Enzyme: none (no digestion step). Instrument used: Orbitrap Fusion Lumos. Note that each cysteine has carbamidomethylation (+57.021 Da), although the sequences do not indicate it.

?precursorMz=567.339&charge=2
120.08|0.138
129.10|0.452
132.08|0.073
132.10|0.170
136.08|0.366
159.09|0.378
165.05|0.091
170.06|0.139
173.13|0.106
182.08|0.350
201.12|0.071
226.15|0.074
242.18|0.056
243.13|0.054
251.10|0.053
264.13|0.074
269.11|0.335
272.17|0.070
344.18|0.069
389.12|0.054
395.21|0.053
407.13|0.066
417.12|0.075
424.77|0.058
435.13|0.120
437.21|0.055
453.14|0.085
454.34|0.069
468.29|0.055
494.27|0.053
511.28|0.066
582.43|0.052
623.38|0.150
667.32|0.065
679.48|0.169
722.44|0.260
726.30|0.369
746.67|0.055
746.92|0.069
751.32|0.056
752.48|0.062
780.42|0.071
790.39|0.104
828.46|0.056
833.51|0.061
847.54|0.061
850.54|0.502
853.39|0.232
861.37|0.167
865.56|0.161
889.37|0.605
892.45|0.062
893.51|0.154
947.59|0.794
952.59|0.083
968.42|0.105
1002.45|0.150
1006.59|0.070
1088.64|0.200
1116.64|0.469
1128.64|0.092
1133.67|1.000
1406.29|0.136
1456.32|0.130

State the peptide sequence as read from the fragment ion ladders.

A neutral mass of 1132.663 Da follows from the precursor at m/z 567.339 with charge 2+.

Take water plus a proton (19.018) as the start and read the y series from the C-terminus:
y1 182.08: +163.06 = Y
y2 269.11: +87.03 = S
y(n) 623.38: +354.27 = a stretch that the mass alone does not identify
y(n) 722.44: +99.06 = V
y(n) 850.54: +128.10 = K
y(n) 947.59: +97.05 = P
Intact peptide (MH+) less the final y ion: 186.08 = W

b ladder (N-terminus first), start = proton (1.007):
b(n) 752.48: +751.47 = a stretch that the mass alone does not identify
b(n) 865.56: +113.08 = L/I
b(n) 952.59: +87.03 = S
Subtract the last b ion from the whole peptide (MH+, less water): 163.07 = Y

Between the cleavages of b 752.48 and y 623.38, by the precursor mass: 241.18 = maybe K + L/I; order not shown

Together the steps give WPKV{241.18}LSY, with each open stretch written as its mass. Leu and Ile weigh the same, so both are written L.

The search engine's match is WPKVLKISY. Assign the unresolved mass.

LK accounts for the 241.18 gap (calc. 241.179).
The whole peptide comes to 1132.664 Da, against 1132.663 measured.

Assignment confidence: 99%
Assigned peaks: 1133.67 = prec, 947.59 = y8, 850.54 = y7, 159.09 = imm W, 136.08 = imm Y, 182.08 = y1, 269.11 = y2, 722.44 = y6, 679.48 = internal PKVLKI, 865.56 = b7, 623.38 = y5, 952.59 = b8, 454.34 = internal VLKI, 752.48 = b6, 833.51 = y7-NH3, 847.54 = b7-H2O, 424.77 = b7-NH3²⁺, 468.29 = b8-NH3²⁺, 395.21 = b3-NH3, 251.10 = y2-H2O, 494.27 = b4-NH3